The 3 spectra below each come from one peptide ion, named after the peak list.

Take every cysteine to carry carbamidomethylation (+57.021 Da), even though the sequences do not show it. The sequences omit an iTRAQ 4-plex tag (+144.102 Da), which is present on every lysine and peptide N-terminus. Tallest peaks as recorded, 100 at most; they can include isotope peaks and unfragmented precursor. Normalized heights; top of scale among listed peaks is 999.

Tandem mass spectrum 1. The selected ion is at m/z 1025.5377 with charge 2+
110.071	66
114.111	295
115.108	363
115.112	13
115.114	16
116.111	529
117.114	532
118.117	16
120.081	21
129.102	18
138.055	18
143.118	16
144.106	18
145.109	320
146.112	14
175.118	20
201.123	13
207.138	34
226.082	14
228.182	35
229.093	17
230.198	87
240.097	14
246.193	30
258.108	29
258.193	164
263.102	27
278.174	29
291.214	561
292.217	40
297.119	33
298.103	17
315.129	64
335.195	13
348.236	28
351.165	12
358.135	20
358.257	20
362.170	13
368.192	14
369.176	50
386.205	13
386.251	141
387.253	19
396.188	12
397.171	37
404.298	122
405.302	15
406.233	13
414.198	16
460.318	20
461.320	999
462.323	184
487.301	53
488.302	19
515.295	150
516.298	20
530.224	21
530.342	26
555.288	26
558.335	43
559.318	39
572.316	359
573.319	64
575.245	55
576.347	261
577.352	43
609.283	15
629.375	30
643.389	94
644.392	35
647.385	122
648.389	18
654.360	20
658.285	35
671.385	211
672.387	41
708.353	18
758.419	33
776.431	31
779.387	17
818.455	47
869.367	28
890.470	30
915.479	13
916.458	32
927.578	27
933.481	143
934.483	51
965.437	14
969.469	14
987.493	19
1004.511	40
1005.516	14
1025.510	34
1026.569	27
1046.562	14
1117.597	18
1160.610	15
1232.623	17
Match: IQEGVFDINNEAN[Deamidated]GIK 99%
Peak annotations: y1 (291.214), y2 (404.298), y3 (461.320), y4 (576.347), y5 (647.385), y6 (776.431), y7 (890.470), y8 (1004.511), y9 (1117.597), y10 (1232.623), b1 (258.193), b2 (386.251), b3 (515.295), b4 (572.316), b5 (671.385), b6 (818.455), b7 (933.481), b8 (1046.562), b9 (1160.610), y4-H2O (558.335), y4-NH3 (559.318), y6-H2O (758.419), y8-NH3 (987.493), b4-NH3 (555.288), b5-NH3 (654.360), b7-NH3 (916.458), a1 (230.198), a2 (358.257), a3 (487.301), a5 (643.389), int. NN (229.093), int. QE-H2O (240.097), int. QE (258.108), int. FD (263.102), int. QEG-H2O (297.119), int. QEG (315.129), int. NNE (358.135), int. VFD (362.170), int. QEGV (414.198), immonium F (120.081), whole tag (145.109), reporter ion (114.111), reporter ion (115.108), reporter ion (115.112), reporter ion (115.114), reporter ion (116.111), reporter ion (117.114), reporter ion isotope (118.117), whole tag isotope (146.112), y1 isotope (292.217), b2 isotope (387.253), y2 isotope (405.302), y3 isotope (462.323), a3 isotope (488.302), b3 isotope (516.298), b4 isotope (573.319), y4 isotope (577.352), a5 isotope (644.392), y5 isotope (648.389), b5 isotope (672.387), b7 isotope (934.483), y8 isotope (1005.516)

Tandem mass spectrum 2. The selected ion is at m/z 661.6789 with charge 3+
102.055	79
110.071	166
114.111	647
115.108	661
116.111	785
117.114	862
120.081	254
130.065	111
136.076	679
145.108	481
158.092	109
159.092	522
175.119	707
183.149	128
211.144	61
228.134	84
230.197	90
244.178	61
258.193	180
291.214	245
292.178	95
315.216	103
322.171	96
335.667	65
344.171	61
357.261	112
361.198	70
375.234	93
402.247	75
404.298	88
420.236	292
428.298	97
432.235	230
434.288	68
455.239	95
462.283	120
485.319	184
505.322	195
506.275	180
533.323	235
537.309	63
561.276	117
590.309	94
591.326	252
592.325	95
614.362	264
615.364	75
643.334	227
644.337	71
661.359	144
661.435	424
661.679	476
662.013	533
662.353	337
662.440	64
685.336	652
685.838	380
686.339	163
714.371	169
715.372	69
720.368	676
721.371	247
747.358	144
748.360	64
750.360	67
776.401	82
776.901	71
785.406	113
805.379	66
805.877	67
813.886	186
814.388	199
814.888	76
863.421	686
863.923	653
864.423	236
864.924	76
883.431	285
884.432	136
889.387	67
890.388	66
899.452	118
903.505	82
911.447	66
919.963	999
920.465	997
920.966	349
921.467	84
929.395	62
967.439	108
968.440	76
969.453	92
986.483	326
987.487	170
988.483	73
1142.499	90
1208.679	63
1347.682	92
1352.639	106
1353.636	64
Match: IVQEPLGLGYWEAWR + a sodium ion in place of a proton (+21.982 Da) (site open) 90%
Peak annotations: y1 (175.119), y2 (361.198), y3 (432.235), y4 (561.276), y5 (747.358), y7 (967.439), y11 (1347.682), y13 2+ (813.886), y14 2+ (863.421), b1 (258.193), b2 (357.261), b3 (485.319), b7 (903.505), y1-NH3 (158.092), y2-NH3 (344.171), y13-NH3 2+ (805.379), a1 (230.197), precursor 3+ (661.679), int. GLG (228.134), immonium E (102.055), immonium Y (136.076), immonium W (159.092), whole tag (145.108), reporter ion (114.111), reporter ion (115.108), reporter ion (116.111), reporter ion (117.114), precursor 3+ isotope (662.013), precursor 3+ 2nd isotope (662.353), y5 isotope (748.360), y13-NH3 2+ isotope (805.877), y13 2+ isotope (814.388), y13 2+ 2nd isotope (814.888), y14 2+ isotope (863.923), y14 2+ 2nd isotope (864.423), y14 2+ 3rd isotope (864.924), y7 isotope (968.440)

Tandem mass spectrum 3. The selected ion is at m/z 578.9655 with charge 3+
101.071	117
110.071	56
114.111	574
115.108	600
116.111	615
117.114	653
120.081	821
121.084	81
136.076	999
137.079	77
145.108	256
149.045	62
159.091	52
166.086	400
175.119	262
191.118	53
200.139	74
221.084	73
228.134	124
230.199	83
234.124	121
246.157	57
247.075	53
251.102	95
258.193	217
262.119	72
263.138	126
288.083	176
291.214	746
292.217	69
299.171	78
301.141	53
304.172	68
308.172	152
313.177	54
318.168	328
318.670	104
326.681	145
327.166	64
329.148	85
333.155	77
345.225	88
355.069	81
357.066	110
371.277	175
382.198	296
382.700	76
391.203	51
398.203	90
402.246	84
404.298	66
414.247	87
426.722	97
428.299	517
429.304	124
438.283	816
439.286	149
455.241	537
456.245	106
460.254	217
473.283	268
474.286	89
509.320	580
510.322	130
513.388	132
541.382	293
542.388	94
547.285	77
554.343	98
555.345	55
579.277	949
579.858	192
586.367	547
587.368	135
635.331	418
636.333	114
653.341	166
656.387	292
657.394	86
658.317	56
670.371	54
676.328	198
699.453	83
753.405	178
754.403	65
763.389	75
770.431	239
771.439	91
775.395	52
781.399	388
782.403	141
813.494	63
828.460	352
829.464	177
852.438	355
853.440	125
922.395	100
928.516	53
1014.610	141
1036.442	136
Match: SLN[Deamidated]SEMDNILANLR 99%
Peak annotations: y1 (175.119), y3 (402.246), y4 (473.283), y5 (586.367), y6 (699.453), y7 (813.494), y8 (928.516), b2 (345.225), b3 (460.254), b4 (547.285), b5 (676.328), b7 (922.395), b8 (1036.442), b5-H2O (658.317), whole tag (145.108), reporter ion (114.111), reporter ion (115.108), reporter ion (116.111), reporter ion (117.114), y4 isotope (474.286), y5 isotope (587.368)

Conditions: Taxonomy: Mus musculus. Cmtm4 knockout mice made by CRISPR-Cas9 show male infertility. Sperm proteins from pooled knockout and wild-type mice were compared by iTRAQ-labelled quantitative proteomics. Sample details: material: sperm; itraq mix: Cmtm4 knockout and wild type. Proteins were cut into peptides with trypsin. The instrument used was Q Exactive.